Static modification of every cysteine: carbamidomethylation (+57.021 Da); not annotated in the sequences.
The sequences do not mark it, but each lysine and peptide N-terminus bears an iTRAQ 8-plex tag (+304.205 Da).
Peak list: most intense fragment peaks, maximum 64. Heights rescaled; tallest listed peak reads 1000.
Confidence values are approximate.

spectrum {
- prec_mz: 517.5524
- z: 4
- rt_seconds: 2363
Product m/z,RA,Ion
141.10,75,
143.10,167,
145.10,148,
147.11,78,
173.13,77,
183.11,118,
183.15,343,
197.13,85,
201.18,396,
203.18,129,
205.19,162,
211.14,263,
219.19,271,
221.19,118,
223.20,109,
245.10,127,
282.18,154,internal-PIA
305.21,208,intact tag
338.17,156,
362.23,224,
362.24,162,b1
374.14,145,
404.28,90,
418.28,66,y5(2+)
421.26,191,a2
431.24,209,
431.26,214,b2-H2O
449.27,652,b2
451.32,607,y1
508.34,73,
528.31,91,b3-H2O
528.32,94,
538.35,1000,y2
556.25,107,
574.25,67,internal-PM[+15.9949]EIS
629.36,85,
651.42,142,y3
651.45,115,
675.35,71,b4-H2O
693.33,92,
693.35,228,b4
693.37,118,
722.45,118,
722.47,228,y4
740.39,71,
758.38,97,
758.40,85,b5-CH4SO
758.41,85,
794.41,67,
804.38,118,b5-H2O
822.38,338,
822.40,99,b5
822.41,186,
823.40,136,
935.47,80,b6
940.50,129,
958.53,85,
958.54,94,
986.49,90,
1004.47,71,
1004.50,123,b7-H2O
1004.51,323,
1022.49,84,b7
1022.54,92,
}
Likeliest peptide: GSPM[+15.9949]EISLPIALSK (prob. 99%)
Modified residues: oxidation on M4 | Theoretical neutral mass: 2066.1907 Da | Explained intensity: 43% | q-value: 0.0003 | Source protein: Leukotriene A(4) hydrolase (LTA4H, A0ABI7XWI5) | Protein positions: 84-97 | Order not fixed by the main ion series: P3-M4, L8-P9

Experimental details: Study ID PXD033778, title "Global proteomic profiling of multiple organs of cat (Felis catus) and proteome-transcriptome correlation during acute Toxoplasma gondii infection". Source species: Felis catus. Sample conditions: time: 7 days post-infection. Protease for the digest: trypsin. Instrument of acquisition: TripleTOF 5600.